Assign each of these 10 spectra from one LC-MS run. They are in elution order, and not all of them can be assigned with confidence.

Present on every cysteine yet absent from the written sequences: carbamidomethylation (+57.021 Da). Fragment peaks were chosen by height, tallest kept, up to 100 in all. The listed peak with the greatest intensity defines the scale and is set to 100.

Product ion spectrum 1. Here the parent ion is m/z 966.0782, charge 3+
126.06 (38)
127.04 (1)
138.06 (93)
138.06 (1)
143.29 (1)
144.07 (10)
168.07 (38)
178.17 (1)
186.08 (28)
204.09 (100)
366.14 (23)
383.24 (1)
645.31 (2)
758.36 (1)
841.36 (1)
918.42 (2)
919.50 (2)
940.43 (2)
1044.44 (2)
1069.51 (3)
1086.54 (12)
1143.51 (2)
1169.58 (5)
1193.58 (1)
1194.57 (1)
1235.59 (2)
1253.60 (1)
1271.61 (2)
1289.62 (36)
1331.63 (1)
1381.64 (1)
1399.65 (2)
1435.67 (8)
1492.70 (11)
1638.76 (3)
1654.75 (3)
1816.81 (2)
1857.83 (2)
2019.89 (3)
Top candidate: TLN(HexNAc5Hex4Fuc1)CSGAHVK
Estimated confidence: fairly confident
Annotated peaks: HexNAc oxonium (204.09), HexNAc fragment oxonium (138.06), HexNAc-2H2O oxonium (168.07), Y1 (1289.62), HexNAc-H2O oxonium (186.08), HexHexNAc oxonium (366.14), Y0 (1086.54), Y2 (1492.70), HexNAc fragment oxonium (144.07), Y1+Fuc (1435.67), Y3 (1654.75), Y2+Fuc (1638.76), Y1 2+ (645.31), Y4 (1816.81), b9 (940.43), y3 (383.24), y7 (758.36), b8 (841.36)

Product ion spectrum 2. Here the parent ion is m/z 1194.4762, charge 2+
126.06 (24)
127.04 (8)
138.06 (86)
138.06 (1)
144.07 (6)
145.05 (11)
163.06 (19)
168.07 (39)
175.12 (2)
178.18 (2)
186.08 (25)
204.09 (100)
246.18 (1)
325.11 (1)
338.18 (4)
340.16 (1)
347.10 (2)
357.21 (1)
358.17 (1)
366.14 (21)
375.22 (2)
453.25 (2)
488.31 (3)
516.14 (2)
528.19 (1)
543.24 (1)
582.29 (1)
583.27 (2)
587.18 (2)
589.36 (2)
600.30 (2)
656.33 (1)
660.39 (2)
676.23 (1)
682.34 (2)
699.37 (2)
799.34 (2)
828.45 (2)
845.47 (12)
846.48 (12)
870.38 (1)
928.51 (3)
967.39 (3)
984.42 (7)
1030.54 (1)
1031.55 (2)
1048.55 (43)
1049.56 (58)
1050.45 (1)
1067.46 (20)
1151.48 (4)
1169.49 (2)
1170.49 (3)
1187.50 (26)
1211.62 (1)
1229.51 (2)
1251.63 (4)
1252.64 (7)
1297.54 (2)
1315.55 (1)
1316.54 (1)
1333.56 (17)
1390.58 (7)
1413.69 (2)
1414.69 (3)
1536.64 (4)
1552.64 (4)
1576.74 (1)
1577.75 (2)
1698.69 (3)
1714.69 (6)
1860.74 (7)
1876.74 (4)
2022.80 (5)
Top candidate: NASNMEYR carrying about 1404 Da of N-glycan of unsettled composition
Estimated confidence: fairly confident
Annotated peaks: HexNAc oxonium (204.09), HexNAc fragment oxonium (138.06), HexNAc-2H2O oxonium (168.07), Y1 (1187.50), HexNAc-H2O oxonium (186.08), HexHexNAc oxonium (366.14), Y1+Fuc (1333.56), Y2 (1390.58), Y0 (984.42), Y4 (1714.69), HexNAc fragment oxonium (144.07), y2 (338.18), Y2+Fuc (1536.64), Y5 (1876.74), Y3 (1552.64), y1 (175.12), y6 (799.34), y7 (870.38), Hex2HexNAc oxonium (528.19)

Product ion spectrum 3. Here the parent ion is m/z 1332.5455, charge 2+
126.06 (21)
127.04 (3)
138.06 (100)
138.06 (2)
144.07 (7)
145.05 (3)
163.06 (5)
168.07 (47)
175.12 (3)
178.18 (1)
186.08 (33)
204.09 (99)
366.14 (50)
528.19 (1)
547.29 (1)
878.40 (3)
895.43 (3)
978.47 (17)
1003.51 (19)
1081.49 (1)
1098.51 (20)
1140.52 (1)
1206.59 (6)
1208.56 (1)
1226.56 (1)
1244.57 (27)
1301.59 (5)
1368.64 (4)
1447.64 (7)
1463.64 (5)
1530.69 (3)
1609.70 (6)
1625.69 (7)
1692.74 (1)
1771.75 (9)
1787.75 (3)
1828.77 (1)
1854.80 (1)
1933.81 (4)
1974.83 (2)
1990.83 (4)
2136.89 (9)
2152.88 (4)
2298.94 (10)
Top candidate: SFN(HexNAc4Hex5Fuc1)ATAER
Estimated confidence: fairly confident
Annotated peaks: HexNAc fragment oxonium (138.06), HexNAc oxonium (204.09), HexHexNAc oxonium (366.14), HexNAc-2H2O oxonium (168.07), HexNAc-H2O oxonium (186.08), Y1+Fuc (1244.57), Y1 (1098.51), Y4 (1625.69), Y2+Fuc (1447.64), HexNAc fragment oxonium (144.07), Y3 (1463.64), Y2 (1301.59), y1 (175.12), Y0 (895.43), Y5 (1787.75), Hex2HexNAc oxonium (528.19), y5 (547.29)

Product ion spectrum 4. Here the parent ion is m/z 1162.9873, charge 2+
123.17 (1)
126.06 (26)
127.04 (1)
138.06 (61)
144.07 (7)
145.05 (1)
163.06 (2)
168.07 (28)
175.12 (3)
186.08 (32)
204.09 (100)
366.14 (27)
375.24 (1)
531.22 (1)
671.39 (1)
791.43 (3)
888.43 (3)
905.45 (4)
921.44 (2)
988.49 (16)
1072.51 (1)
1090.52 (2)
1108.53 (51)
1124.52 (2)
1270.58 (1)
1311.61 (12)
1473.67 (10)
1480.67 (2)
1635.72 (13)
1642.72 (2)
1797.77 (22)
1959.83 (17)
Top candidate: AMDN(HexNAc3Hex5)VTVR
Estimated confidence: fairly confident
Annotated peaks: HexNAc oxonium (204.09), HexNAc fragment oxonium (138.06), Y1 (1108.53), HexNAc-H2O oxonium (186.08), HexNAc-2H2O oxonium (168.07), HexHexNAc oxonium (366.14), Y5 (1797.77), Y4 (1635.72), Y2 (1311.61), Y3 (1473.67), HexNAc fragment oxonium (144.07), Y0 (905.45), y1 (175.12), y3 (375.24), b5 (531.22)

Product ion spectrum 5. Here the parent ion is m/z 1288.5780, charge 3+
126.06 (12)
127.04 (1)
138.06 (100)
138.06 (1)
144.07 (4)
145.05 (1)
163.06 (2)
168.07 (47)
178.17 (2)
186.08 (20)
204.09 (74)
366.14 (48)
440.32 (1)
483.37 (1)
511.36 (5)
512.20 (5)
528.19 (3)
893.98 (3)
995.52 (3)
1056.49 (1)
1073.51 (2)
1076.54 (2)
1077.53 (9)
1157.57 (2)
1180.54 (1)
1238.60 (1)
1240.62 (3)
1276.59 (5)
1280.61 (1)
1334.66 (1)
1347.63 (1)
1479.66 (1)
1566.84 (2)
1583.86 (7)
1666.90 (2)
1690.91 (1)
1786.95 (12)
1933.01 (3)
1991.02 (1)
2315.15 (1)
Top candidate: no reliable match

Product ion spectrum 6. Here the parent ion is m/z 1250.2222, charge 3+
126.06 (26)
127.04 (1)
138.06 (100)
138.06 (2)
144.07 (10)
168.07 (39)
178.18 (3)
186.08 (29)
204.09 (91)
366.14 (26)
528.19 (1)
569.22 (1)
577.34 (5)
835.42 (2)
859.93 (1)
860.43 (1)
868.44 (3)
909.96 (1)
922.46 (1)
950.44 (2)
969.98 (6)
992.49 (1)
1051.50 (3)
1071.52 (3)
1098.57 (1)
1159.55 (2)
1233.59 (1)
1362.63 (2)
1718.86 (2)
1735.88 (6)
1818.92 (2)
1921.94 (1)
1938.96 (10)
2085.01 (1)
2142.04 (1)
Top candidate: IISENKTDEEPGYIK with an N-glycan of about 2013 Da, composition not settled
Estimated confidence: fairly confident
Annotated peaks: HexNAc fragment oxonium (138.06), HexNAc oxonium (204.09), HexNAc-2H2O oxonium (168.07), HexNAc-H2O oxonium (186.08), HexHexNAc oxonium (366.14), HexNAc fragment oxonium (144.07), Y1 (1938.96), Y1 2+ (969.98), Y0 (1735.88), y5 (577.34), Y2 2+ (1071.52), Y0 2+ (868.44), y9 (1051.50), b10 (1159.55), y7 (835.42), y8 (950.44), Y1+Fuc (2085.01), Hex2HexNAc oxonium (528.19), Y2 (2142.04), Y4 2+ (1233.59)

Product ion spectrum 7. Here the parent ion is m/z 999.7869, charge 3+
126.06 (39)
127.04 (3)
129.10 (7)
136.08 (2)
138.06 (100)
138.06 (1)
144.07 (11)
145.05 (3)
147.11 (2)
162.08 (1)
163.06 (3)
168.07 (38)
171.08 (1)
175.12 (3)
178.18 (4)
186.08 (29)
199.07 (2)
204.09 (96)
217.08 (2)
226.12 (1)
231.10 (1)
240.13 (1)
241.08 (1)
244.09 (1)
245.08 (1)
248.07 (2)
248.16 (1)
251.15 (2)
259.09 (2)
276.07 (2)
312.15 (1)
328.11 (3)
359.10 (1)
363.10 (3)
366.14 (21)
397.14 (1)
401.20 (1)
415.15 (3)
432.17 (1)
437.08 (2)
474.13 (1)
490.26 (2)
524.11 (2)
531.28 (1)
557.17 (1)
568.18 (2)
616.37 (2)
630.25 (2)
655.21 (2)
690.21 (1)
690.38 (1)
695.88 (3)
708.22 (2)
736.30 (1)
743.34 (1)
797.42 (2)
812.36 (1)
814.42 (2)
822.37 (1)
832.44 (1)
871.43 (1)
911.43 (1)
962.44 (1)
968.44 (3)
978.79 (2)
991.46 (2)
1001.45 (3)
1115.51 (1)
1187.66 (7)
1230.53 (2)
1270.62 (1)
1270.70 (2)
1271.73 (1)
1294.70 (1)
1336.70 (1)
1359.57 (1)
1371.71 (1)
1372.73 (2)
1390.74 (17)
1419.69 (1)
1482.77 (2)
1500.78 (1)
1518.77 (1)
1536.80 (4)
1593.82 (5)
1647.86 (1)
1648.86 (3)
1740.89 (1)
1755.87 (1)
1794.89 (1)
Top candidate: KN(HexNAc5Hex4Fuc1)ITDLVEGAK
Estimated confidence: fairly confident
Annotated peaks: HexNAc fragment oxonium (138.06), HexNAc oxonium (204.09), HexNAc-2H2O oxonium (168.07), HexNAc-H2O oxonium (186.08), HexHexNAc oxonium (366.14), Y1 (1390.74), HexNAc fragment oxonium (144.07), Y0 (1187.66), y1-H2O (129.10), Y2 (1593.82), Y1+Fuc (1536.80), Y1 2+ (695.88), internal-TD (217.08), Y2 2+ (797.42), internal-TD-H2O (199.07), y1 (147.11), y6 (616.37), y8-H2O (814.42), Y3 (1755.87), y8 (832.44), b2-NH3 (226.12)

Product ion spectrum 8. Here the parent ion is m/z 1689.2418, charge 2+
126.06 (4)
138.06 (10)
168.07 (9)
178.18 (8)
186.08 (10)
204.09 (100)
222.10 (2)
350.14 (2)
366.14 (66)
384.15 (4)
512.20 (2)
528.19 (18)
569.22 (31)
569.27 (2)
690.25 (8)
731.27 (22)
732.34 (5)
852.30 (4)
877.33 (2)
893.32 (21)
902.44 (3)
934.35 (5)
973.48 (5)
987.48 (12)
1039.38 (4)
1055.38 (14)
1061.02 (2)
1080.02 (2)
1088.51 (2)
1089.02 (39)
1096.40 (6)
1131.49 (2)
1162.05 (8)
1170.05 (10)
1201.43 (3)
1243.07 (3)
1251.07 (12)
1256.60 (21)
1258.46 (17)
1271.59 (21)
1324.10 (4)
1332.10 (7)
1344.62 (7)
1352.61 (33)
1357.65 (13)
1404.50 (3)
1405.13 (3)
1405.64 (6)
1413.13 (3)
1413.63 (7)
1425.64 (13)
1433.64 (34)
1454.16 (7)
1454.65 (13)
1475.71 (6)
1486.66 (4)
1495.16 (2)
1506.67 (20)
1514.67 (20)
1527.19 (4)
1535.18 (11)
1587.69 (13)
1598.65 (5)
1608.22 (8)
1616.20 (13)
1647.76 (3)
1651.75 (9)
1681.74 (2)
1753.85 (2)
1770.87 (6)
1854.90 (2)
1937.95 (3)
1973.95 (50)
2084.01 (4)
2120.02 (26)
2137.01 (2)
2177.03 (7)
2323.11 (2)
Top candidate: ISN(HexNAc4Hex4Fuc1)VTPADAGIYYCVK
Estimated confidence: fairly confident
Annotated peaks: HexNAc oxonium (204.09), HexHexNAc oxonium (366.14), Y1 (1973.95), Y2 2+ (1089.02), Y1+Fuc (2120.02), y11 (1256.60), Hex2HexNAc oxonium (528.19), y12 (1357.65), Y1 2+ (987.48), Y4 2+ (1251.07), Y3 2+ (1170.05), HexNAc fragment oxonium (138.06), HexNAc-H2O oxonium (186.08), HexNAc-2H2O oxonium (168.07), Y2+Fuc 2+ (1162.05), Y5 2+ (1332.10), Y2 (2177.03), Y0 (1770.87), y5 (732.34), y8 (973.48), y7 (902.44), HexHexNAcFuc oxonium (512.20), y9 (1088.51), Y2+Fuc (2323.11), y4 (569.27)

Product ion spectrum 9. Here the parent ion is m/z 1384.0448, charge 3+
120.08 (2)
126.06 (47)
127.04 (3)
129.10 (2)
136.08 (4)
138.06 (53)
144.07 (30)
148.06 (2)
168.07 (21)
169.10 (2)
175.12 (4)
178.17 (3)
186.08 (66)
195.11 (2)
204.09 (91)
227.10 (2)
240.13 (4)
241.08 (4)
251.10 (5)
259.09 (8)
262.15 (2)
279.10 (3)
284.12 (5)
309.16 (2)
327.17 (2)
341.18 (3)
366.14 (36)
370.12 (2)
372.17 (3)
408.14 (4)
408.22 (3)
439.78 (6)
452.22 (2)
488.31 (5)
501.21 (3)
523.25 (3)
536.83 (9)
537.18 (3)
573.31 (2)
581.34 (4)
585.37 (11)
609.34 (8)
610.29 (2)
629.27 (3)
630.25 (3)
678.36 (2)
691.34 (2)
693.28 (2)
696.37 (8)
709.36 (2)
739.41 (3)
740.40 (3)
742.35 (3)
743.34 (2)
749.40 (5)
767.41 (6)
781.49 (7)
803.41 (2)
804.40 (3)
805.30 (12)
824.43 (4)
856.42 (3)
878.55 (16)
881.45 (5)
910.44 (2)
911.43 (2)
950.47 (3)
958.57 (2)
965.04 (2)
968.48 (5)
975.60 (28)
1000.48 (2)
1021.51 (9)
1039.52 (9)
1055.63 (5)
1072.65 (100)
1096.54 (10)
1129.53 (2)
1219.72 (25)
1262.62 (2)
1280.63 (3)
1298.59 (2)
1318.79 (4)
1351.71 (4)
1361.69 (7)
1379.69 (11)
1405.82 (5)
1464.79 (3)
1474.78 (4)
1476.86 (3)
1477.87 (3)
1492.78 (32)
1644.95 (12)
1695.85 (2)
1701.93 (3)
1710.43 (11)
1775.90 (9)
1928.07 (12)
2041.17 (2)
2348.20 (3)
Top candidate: SLSALHSAGGSAGPSVLPGEPAASVFPPPPVPLLSR, carrying O-linked sugar of composition HexNAc2Hex2 (+730.264 Da) at an undetermined site
Estimated confidence: fairly confident
Annotated peaks: y10 (1072.65), HexNAc oxonium (204.09), HexNAc-H2O oxonium (186.08), HexNAc fragment oxonium (138.06), HexHexNAc oxonium (366.14), b17 (1492.78), HexNAc fragment oxonium (144.07), y9 (975.60), y11 (1219.72), HexNAc-2H2O oxonium (168.07), y8 (878.55), y16 (1644.95), y19 (1928.07), b16 (1379.69), y5 (585.37), Y0 2+ (1710.43), b13 (1096.54), b12-H2O (1021.51), b20 (1775.90), y10 2+ (536.83), b12 (1039.52), b6 (609.34), b7 (696.37), y7 (781.49), b16-H2O (1361.69), y8 2+ (439.78), b8 (767.41), b11 (968.48), b8-H2O (749.40), y13 (1405.82), b10 (881.45), y9 2+ (488.31), y10-NH3 (1055.63), internal-PGE (284.12), y12 (1318.79), y1 (175.12), b9 (824.43), y31 2+ (1474.78), a16 (1351.71), a6 (581.34), internal-PAA (240.13), b15 (1280.63), b26 (2348.20), b11-H2O (950.47), internal-PGEPAA (523.25), b4-H2O (341.18), y14 13C (1477.87), y14 (1476.86), a8 (739.41), internal-PAASVF (573.31), b7-H2O (678.36), internal-PGEPA (452.22), F immonium (120.08), y9-NH3 (958.57), y20 (2041.17), internal-PP (195.11), internal-PAAS (327.17), y2 (262.15), b15-H2O (1262.62), internal-PA (169.10), internal-EP (227.10)

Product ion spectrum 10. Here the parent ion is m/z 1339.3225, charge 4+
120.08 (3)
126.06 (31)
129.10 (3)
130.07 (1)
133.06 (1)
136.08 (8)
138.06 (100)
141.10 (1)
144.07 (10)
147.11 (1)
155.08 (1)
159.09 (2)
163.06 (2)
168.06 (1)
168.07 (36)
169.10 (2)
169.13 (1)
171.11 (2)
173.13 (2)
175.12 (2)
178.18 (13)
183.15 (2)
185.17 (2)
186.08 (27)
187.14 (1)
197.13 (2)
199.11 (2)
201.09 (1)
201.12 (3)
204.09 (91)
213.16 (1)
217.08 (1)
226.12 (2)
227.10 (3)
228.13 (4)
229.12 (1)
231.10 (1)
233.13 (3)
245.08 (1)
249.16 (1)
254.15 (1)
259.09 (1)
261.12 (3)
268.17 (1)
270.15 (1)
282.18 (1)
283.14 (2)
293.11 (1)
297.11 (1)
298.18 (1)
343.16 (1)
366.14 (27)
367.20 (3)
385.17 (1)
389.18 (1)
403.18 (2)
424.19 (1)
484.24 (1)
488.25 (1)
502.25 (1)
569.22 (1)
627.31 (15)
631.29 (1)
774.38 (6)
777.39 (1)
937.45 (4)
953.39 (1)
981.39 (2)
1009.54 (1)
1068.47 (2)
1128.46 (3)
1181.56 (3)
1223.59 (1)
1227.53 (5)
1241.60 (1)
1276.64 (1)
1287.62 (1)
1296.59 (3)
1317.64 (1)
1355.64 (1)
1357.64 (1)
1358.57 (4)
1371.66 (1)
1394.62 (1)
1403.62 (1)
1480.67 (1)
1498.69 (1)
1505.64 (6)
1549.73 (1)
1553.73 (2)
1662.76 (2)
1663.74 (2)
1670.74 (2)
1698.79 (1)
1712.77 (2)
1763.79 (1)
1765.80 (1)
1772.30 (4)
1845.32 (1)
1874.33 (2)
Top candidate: DEDAENLGHFVMFPAN(HexNAc6Hex4Fuc1)GSIDLMYFPYYGK isolated at M+1
Estimated confidence: fairly confident
Annotated peaks: HexNAc fragment oxonium (138.06), HexNAc oxonium (204.09), HexNAc-2H2O oxonium (168.07), HexHexNAc oxonium (366.14), HexNAc-H2O oxonium (186.08), y5 (627.31), HexNAc fragment oxonium (144.07), Y immonium (136.08), y6 (774.38), b13 (1505.64), b11 (1227.53), b12 (1358.57), y7 (937.45), internal-NL (228.13), Y1 2+ (1772.30), y3 (367.20), F immonium (120.08), b10 (1128.46), y1-H2O (129.10), internal-PY (261.12), internal-PY-CO (233.13), internal-SI (201.12), y10 (1296.59), y9 (1181.56), b9 (981.39), internal-SI-CO (173.13), y13 (1553.73), Y0 2+ (1670.74), internal-PA (169.10), internal-LG (171.11), internal-PAN (283.14), a2 (217.08), internal-PA-CO (141.10), b2 (245.08), internal-ID (229.12), internal-AE (201.09), internal-PYY (424.19), Y1+Fuc 2+ (1845.32), a9 (953.39), y1 (147.11)

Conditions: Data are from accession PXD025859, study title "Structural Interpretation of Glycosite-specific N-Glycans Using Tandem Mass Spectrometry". Sample conditions: organism: Mus musculus; material: brain; treatment: sialidase. Digestion protease: trypsin. Which instrument and fragmentation? Orbitrap Fusion Lumos and HCD.